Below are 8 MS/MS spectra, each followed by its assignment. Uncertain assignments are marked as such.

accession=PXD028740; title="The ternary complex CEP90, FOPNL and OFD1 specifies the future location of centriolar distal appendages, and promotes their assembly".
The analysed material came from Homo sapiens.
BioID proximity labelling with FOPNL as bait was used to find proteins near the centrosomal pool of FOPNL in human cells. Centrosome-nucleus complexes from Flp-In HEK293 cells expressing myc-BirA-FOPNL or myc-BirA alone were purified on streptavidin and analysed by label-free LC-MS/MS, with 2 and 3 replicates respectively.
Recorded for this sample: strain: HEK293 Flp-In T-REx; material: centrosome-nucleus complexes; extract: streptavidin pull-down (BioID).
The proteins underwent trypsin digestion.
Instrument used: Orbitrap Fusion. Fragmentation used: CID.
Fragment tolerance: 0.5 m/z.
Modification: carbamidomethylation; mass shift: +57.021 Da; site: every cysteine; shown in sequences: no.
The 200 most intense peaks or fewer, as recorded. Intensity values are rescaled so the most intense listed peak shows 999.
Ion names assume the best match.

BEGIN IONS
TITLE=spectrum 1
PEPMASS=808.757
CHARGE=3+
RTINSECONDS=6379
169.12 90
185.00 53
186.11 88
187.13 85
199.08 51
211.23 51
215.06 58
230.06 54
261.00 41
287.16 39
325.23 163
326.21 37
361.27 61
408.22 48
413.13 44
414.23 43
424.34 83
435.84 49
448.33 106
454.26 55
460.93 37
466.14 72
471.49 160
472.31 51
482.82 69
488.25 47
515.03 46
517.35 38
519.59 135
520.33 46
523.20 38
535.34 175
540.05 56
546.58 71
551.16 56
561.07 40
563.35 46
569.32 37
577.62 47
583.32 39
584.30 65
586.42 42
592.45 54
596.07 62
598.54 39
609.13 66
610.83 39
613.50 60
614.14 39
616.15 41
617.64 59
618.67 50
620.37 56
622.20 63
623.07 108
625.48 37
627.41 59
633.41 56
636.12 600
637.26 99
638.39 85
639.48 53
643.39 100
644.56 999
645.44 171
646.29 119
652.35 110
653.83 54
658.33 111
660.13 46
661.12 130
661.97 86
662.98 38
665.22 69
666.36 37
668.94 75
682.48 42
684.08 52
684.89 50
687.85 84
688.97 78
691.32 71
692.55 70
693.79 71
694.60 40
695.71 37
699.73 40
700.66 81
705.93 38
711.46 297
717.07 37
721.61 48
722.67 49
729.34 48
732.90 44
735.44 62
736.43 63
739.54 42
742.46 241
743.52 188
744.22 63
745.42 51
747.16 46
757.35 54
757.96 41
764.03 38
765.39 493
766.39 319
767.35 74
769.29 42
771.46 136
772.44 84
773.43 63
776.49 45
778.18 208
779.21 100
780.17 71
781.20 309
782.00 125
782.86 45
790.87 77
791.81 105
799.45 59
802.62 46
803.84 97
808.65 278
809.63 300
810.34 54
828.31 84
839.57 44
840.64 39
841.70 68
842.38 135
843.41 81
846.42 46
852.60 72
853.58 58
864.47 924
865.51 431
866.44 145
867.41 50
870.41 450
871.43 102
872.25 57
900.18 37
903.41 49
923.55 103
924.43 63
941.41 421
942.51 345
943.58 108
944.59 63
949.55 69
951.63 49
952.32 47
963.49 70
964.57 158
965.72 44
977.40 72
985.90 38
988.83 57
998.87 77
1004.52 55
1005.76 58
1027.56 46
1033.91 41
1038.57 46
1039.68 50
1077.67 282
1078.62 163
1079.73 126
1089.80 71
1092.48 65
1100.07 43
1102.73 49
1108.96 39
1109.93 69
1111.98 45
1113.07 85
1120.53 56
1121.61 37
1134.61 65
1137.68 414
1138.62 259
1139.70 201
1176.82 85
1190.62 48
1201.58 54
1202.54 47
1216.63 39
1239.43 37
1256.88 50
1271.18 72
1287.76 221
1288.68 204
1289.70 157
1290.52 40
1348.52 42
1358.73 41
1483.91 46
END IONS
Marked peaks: {"644.56": "y12++", "864.47": "y8+", "765.39": "y7+", "870.41": "b8+", "865.51": "y8+ isotope", "941.41": "b9+", "1137.68": "b11+", "766.39": "y7+ isotope", "781.20": "b15++", "1077.67": "y10+", "1138.62": "b11+ isotope", "742.46": "y14++", "1287.76": "y12+", "778.18": "y15++", "1288.68": "y12+ isotope", "535.34": "y5+", "1078.62": "y10+ isotope", "771.46": "b7+", "448.33": "y4+", "923.55": "b9-H2O+", "871.43": "b8+ isotope", "643.39": "b6+", "772.44": "b7+ isotope", "963.49": "y9+", "361.27": "y3+", "1190.62": "y11+", "1038.57": "b10+", "1483.91": "y14+", "517.35": "y5-H2O+"}
Assignment: LAVEDDQVAPVPLNVVETSSSVR
Certainty: confident, 99%
Could also be: -
Explained intensity: 37%
Source protein: Kinectin (KTN1, Q86UP2)
Measured neutral mass: 2423.249 Da
Peptide ends: one end was not made by the enzyme

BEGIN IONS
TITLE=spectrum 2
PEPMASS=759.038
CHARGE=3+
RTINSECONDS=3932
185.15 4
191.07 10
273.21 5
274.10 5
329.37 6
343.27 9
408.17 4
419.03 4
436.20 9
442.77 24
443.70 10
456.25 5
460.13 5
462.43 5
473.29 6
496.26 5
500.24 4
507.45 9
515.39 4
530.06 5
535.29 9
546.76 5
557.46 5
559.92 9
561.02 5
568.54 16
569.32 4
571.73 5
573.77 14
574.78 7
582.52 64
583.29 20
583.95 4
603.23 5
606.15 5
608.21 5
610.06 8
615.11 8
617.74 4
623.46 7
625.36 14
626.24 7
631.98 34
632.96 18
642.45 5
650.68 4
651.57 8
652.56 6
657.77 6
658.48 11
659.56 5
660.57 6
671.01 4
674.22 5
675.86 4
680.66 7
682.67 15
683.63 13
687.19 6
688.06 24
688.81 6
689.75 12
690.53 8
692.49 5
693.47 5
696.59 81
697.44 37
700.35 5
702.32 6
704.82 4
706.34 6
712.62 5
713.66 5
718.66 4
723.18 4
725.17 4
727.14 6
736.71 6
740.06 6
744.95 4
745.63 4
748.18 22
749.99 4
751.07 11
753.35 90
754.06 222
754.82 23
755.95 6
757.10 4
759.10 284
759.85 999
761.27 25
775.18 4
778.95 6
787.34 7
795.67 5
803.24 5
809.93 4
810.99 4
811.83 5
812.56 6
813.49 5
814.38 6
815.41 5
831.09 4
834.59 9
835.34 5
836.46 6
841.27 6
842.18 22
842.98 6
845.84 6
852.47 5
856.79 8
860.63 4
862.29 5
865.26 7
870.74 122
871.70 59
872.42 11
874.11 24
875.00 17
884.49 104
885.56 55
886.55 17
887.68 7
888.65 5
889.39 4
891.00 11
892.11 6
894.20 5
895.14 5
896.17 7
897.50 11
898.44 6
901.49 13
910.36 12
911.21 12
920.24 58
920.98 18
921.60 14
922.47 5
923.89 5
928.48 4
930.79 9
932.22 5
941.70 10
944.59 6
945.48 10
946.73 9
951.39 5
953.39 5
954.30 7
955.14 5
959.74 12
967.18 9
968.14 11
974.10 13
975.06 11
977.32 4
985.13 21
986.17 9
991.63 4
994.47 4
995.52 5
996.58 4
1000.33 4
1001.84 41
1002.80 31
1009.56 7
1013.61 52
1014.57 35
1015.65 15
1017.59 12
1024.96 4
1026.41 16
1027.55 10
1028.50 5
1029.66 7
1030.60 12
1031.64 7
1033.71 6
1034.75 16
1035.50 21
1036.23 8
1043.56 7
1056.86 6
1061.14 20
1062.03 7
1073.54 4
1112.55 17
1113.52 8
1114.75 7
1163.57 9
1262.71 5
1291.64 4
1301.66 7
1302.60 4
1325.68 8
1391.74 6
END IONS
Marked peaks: no ion series assigned
Assignment: unknown
Measured neutral mass: 2274.092 Da

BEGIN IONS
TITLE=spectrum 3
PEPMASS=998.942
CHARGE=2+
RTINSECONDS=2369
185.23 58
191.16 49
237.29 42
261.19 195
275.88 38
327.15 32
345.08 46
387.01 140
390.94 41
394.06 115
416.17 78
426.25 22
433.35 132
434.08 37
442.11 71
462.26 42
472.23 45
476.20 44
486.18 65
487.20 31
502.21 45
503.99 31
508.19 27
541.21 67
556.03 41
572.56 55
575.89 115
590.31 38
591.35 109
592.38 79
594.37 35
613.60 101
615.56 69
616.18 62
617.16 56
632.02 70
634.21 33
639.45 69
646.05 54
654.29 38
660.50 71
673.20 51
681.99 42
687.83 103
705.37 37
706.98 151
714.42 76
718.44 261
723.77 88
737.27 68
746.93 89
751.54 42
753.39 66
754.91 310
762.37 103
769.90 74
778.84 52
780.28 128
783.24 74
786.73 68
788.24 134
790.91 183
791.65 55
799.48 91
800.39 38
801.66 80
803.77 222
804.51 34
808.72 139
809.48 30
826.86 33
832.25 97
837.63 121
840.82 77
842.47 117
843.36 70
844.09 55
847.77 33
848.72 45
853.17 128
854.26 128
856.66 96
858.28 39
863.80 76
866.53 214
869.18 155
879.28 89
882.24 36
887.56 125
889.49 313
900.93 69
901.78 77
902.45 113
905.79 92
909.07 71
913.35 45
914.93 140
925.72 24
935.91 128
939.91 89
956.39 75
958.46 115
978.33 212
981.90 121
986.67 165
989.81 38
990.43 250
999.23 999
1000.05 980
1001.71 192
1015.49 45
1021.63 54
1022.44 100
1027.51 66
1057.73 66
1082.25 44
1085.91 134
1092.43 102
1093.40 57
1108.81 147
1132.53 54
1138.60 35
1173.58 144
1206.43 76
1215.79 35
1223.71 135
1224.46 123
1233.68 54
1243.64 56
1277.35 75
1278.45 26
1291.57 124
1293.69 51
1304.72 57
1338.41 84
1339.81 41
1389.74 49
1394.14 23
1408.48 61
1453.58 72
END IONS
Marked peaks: {"889.49": "b8+", "990.43": "prec-H2O++", "261.19": "y2+", "1108.81": "y11+", "1223.71": "y12+", "433.35": "y4+", "842.47": "y16++", "591.35": "y6+", "1206.43": "b11+", "660.50": "b6+", "185.23": "b2+", "791.65": "y8+", "1021.63": "y10+", "1293.69": "b12+", "1389.74": "b13-NH3+"}
Assignment: LAEQM(ox)ANDSDDSISAATNK
Certainty: confident, 99%
Could also be: -
Explained intensity: 13%
Source protein: Double-strand break repair protein MRE11 (MRE11, P49959)
Measured neutral mass: 1995.869 Da
Peptide ends: one end was not made by the enzyme

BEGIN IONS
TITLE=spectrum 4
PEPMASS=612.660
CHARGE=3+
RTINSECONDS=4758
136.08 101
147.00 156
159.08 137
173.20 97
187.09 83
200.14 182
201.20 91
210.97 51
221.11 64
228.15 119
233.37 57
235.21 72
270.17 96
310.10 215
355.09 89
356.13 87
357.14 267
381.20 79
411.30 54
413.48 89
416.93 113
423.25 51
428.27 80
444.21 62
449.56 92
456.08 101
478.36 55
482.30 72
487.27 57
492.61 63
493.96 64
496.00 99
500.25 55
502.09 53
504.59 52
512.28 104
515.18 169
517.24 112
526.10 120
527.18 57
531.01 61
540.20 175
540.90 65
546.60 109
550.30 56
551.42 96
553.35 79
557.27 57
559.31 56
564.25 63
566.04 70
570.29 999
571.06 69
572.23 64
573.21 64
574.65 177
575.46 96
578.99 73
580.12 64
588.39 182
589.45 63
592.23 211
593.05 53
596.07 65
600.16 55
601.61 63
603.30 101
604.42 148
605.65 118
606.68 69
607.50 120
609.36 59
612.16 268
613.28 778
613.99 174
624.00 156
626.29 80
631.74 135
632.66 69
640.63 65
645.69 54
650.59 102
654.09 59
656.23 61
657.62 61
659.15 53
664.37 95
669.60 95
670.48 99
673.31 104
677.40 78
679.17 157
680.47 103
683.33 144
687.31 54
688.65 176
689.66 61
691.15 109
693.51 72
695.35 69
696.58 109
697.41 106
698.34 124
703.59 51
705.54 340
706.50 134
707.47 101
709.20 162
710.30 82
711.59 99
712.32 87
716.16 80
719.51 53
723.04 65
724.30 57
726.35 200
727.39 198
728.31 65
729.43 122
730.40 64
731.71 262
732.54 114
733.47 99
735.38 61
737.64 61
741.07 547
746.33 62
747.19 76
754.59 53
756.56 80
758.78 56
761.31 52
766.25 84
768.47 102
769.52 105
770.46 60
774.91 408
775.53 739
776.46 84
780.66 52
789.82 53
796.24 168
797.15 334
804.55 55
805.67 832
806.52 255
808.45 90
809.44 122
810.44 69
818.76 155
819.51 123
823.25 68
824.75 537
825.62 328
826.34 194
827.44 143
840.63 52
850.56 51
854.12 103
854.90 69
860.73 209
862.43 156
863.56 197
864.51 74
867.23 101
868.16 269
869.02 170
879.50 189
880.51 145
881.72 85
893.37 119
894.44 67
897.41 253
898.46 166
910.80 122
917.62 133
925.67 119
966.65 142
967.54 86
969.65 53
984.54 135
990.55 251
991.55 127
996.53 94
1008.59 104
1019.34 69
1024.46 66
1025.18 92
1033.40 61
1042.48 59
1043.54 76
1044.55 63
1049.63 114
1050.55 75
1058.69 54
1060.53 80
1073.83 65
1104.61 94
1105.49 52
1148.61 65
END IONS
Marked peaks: {"824.75": "y15++", "774.91": "y14++", "868.16": "y16++", "357.14": "b4-H2O+", "731.71": "y13++", "726.35": "y7+", "863.56": "y8+", "147.00": "y1+", "604.42": "b11++", "159.08": "imm W", "1049.63": "y9+", "270.17": "b3-H2O+", "1050.55": "y9+ isotope", "864.51": "y8+ isotope", "1148.61": "y10+"}
Assignment: TSVSSLIVWHPANPAEK
Certainty: confident, 98%
Could also be: -
Explained intensity: 12%
Source protein: Microtubule-associated protein 1B (MAP1B, P46821)
Measured neutral mass: 1834.958 Da
Peptide ends: one end was not made by the enzyme

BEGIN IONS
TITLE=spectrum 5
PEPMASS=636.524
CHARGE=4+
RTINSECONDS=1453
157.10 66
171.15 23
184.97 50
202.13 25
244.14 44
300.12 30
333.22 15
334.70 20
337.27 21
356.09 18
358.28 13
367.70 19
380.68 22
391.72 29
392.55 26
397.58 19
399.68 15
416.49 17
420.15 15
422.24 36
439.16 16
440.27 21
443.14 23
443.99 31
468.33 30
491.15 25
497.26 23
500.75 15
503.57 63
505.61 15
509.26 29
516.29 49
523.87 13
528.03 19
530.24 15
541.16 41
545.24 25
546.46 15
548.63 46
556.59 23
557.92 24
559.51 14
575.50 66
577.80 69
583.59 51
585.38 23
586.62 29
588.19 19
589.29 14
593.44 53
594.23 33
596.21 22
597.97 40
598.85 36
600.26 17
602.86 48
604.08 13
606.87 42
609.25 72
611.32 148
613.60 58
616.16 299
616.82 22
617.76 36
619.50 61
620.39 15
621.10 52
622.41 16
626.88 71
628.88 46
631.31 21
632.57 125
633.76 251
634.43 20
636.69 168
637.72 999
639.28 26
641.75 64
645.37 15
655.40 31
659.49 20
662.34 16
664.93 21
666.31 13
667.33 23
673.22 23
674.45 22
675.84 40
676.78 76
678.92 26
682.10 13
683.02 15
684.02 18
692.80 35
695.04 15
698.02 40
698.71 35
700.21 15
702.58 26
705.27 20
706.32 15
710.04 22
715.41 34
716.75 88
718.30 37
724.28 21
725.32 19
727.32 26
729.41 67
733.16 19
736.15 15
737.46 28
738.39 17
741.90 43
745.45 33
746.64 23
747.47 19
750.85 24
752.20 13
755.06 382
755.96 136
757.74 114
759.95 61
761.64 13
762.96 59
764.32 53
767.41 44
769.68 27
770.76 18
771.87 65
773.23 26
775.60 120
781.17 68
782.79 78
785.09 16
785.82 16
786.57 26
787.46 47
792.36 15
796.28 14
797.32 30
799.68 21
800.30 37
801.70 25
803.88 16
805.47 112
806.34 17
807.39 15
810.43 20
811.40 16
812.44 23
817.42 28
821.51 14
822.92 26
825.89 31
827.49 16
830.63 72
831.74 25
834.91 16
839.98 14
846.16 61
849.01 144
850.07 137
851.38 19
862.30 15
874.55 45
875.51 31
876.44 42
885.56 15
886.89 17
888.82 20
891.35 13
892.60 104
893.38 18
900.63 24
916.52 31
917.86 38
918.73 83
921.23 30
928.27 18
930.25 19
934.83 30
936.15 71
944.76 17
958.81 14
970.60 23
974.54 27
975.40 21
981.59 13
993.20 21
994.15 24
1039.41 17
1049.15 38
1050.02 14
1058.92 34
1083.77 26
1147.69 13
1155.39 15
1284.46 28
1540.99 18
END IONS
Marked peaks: {"755.06": "y12++", "849.01": "y14++", "775.60": "b15++", "757.74": "y20-H2O+++ or y20-NH3+++", "805.47": "y13++", "892.60": "y15++", "936.15": "y16++", "157.10": "a2+", "641.75": "y10++", "184.97": "b2+", "244.14": "y2+", "541.16": "b6-H2O+", "718.30": "y6-NH3+", "655.40": "b7-H2O+", "673.22": "b7+"}
Assignment: ALASSENSSSTPEECEEM(ox)SEKPK
Certainty: tentative, 55%
Could also be: -
Measured neutral mass: 2542.067 Da

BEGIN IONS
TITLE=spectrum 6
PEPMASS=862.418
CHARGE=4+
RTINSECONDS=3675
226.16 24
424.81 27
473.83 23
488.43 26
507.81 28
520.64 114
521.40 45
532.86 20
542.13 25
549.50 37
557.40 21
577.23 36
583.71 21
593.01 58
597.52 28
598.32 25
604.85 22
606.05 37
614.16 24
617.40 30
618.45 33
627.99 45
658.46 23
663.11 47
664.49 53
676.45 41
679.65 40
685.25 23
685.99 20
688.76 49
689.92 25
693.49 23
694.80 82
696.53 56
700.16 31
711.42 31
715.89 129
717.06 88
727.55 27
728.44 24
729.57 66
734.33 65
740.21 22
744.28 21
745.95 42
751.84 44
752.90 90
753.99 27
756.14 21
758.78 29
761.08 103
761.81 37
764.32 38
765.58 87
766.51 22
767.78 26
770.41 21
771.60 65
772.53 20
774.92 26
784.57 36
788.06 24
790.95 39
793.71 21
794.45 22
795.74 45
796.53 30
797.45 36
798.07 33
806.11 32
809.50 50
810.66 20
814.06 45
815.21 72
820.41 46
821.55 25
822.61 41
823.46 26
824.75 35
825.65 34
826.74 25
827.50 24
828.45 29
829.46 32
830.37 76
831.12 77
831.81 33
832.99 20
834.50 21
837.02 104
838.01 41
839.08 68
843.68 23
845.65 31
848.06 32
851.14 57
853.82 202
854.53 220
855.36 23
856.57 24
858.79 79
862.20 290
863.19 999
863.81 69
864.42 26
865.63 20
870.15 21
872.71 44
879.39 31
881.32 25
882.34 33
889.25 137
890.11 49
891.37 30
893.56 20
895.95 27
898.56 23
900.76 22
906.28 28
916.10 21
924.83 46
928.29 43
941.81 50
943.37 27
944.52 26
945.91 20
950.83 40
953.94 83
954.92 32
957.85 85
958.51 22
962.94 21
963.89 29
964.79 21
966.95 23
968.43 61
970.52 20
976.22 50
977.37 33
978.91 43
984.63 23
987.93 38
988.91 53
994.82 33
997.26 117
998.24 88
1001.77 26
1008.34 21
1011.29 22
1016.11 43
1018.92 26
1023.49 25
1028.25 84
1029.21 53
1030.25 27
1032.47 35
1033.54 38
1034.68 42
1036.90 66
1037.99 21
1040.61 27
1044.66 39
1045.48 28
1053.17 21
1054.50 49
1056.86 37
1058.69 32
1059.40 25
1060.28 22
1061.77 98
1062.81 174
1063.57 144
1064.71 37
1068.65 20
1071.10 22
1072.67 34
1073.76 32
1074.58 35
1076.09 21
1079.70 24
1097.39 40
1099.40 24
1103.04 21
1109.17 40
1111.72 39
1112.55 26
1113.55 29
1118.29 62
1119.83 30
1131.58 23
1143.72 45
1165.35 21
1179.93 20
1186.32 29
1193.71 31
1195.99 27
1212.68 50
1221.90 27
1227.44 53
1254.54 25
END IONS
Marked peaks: {"853.82": "y17++", "889.25": "y18++", "997.26": "y20++", "761.08": "y15++", "1061.77": "y21++", "957.85": "y28+++", "953.94": "y19++", "1118.29": "y22++", "1054.50": "y10+", "577.23": "b5+", "1113.55": "b10+"}
Assignment: VM(diox)SNLVEHNGVLESEAGQPQALGSSGTCSSLKK
Certainty: doubtful, 35%
Could also be: -
Measured neutral mass: 3445.643 Da

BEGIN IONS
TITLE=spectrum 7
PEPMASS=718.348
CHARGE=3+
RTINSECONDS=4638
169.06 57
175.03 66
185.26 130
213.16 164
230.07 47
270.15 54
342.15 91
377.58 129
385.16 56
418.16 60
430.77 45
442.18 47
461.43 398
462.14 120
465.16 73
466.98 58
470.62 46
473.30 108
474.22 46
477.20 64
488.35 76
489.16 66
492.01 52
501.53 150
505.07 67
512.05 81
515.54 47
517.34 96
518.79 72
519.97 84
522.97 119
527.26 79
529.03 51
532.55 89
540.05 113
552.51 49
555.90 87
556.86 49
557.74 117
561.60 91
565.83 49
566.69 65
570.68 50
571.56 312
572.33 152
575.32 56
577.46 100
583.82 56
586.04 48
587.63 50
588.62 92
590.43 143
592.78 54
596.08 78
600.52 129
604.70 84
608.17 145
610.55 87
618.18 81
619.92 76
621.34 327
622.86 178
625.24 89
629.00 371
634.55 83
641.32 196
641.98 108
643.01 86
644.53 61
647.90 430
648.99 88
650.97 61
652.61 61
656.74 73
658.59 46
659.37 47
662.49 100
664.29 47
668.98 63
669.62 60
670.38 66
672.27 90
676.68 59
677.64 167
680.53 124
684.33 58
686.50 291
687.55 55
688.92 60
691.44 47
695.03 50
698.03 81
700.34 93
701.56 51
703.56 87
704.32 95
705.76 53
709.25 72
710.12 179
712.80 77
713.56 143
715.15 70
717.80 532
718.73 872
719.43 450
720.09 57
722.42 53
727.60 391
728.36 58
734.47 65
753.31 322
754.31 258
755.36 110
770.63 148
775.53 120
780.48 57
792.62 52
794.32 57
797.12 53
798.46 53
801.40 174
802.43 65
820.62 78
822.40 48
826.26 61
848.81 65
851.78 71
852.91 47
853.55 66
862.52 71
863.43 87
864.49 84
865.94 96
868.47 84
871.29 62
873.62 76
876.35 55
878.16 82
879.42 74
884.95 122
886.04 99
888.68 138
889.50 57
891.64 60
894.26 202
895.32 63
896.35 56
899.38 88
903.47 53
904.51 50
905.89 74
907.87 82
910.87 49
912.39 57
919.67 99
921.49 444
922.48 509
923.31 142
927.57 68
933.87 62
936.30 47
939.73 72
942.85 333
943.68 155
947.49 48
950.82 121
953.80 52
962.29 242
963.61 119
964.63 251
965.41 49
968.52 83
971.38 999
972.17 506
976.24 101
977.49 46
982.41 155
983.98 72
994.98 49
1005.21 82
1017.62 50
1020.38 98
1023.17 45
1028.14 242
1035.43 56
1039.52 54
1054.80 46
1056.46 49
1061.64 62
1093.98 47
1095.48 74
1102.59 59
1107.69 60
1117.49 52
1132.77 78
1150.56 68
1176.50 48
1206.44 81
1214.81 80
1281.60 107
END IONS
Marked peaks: {"971.38": "y18++", "921.49": "y8+", "647.90": "y18+++", "461.43": "y8++", "727.60": "y14++", "629.00": "y17+++", "942.85": "y17++", "753.31": "y6+", "894.26": "y16++", "641.32": "y12++", "801.40": "b7+", "213.16": "b2+", "1281.60": "y12+", "700.34": "b6+", "527.26": "y4+", "802.43": "b7+ isotope", "270.15": "b3+"}
Assignment: VLGPWFTADSGTPAPEHNEK
Certainty: confident, 99%
Could also be: -
Explained intensity: 21%
Source protein: Transmembrane protein 208 (TMEM208, Q9BTX3)
Measured neutral mass: 2152.022 Da
Peptide ends: one end was not made by the enzyme

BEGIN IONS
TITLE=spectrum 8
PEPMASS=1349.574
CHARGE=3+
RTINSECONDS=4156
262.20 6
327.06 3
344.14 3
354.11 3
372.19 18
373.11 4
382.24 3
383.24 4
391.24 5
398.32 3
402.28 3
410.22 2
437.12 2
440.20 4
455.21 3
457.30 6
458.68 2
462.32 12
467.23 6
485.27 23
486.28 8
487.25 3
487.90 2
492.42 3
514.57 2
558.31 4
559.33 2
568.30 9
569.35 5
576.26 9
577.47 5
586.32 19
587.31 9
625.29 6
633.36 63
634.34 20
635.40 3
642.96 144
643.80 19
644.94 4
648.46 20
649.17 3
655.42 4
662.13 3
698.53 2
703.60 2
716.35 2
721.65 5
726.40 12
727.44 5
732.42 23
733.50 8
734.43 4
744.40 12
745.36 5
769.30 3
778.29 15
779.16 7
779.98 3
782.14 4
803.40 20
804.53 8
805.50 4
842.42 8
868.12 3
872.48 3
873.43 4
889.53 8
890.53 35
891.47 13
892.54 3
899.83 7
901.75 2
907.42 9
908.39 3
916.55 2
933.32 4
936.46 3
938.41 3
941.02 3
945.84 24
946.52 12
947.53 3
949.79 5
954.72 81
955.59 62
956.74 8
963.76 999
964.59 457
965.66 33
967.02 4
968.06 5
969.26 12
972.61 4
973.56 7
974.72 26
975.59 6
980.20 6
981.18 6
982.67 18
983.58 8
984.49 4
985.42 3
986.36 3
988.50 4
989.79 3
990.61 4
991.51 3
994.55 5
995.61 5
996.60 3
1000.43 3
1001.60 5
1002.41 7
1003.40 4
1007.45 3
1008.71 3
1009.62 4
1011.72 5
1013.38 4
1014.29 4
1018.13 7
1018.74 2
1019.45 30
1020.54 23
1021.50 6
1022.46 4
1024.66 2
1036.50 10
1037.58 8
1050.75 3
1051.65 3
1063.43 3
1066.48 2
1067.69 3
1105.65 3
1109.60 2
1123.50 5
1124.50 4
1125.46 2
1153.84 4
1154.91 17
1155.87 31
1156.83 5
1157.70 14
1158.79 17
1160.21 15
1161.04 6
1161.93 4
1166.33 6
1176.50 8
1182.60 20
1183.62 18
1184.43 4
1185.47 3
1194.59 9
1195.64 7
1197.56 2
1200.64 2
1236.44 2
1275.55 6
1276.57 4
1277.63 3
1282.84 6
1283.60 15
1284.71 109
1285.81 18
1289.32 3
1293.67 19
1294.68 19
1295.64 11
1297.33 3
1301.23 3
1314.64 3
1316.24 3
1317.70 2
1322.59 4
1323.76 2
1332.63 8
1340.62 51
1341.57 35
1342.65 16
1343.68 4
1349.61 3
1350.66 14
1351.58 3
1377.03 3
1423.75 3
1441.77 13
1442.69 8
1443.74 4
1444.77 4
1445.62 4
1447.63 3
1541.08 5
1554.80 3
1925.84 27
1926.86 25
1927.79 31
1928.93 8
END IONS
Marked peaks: no ion series assigned
Assignment: unidentified
Measured neutral mass: 4045.700 Da